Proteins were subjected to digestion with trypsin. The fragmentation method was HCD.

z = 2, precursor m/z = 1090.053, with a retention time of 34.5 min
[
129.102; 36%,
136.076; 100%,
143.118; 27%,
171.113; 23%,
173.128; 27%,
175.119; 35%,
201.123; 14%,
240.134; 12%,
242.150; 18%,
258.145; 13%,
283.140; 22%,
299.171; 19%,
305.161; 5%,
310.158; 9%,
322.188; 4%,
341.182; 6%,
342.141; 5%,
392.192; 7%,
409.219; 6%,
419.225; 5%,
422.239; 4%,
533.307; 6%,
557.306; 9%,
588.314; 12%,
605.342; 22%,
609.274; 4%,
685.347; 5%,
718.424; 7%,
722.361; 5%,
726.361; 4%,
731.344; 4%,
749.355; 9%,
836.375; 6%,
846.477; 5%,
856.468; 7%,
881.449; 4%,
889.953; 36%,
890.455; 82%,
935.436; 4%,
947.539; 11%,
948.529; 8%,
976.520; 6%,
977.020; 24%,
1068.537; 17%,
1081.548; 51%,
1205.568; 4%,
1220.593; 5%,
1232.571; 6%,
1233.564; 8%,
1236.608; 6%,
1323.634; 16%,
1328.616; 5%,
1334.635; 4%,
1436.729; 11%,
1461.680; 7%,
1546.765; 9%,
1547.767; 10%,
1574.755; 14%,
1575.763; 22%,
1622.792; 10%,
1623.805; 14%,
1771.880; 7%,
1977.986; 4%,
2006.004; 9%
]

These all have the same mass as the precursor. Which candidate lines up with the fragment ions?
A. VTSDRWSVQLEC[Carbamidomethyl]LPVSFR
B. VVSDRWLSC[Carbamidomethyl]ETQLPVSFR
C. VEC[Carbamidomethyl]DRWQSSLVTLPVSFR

The answer is B. b and y ions matched in the spectrum: 9 for A, 18 for B and 8 for C.

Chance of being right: 99%
Peak assignments: 175.12 is y1 | 305.16 is y2-NH3 | 322.19 is y2 | 392.19 is y3-NH3 | 409.22 is y3 | 557.31 is b5 | 588.31 is y5-NH3 | 605.34 is y5 | 718.42 is y6 | 726.36 is b6-NH3 | 731.34 is b12^2+ | 846.48 is y7 | 856.47 is b7 | 881.45 is y14-NH3^2+ | 889.95 is y14^2+ | 947.54 is y8 | 1081.55 is prec-NH3^2+ | 1232.57 is b10 | 1233.56 is b10 13C | 1236.61 is y10 | 1323.63 is y11 | 1436.73 is y12 | 1461.68 is b12 | 1546.77 is a13 | 1547.77 is a13 13C | 1574.76 is b13 | 1575.76 is b13 13C | 1622.79 is y13 | 1623.81 is y13 13C